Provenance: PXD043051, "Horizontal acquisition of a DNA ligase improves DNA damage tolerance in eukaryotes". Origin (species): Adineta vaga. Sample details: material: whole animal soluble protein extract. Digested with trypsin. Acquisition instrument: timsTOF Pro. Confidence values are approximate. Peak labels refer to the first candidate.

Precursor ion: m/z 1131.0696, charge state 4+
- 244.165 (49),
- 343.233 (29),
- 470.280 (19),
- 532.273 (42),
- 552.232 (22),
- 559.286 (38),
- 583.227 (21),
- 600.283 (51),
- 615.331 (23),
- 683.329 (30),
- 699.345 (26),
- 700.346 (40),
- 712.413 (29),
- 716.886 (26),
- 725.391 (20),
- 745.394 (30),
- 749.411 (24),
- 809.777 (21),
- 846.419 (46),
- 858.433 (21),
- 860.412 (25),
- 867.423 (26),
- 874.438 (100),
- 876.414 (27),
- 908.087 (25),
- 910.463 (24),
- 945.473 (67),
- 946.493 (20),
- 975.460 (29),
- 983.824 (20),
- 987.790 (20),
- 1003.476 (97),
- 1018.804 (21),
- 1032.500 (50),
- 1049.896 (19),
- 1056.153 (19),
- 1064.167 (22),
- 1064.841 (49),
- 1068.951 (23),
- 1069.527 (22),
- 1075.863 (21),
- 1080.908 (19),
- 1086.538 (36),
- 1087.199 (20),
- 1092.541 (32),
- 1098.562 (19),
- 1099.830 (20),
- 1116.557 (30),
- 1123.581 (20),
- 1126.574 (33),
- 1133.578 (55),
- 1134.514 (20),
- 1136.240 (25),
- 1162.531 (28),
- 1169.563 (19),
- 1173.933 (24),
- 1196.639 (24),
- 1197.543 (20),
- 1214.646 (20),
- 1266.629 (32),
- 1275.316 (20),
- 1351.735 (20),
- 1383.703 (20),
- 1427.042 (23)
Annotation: y2+ 244.17 | y3+ 343.23 | b5+ 600.28 | y10++ 615.33 | b6+ 699.35 | y6+ 745.39 | b7+ 846.42 | y7+ 874.44 | b8+ 945.47 | y8+ 1003.48 | y28+++ 1086.54 | y9-H2O+ 1098.56 | y9+ 1116.56 | precursor-H2O++++ 1126.57
Proposed peptide: EGINWVFVDFGMDLQAC(+57.02)LDLIEKPMGILSILEEEC(+57.02)IVPK
Confidence in the match: highly likely
Error: +2.2 ppm; Explained intensity: 33%; Bond coverage: 12 of 38; Observed mass: 4520.249 Da; Stretches of unproven order: E1-W5, D9-G11, M12-S29, E34-I36, P38-K39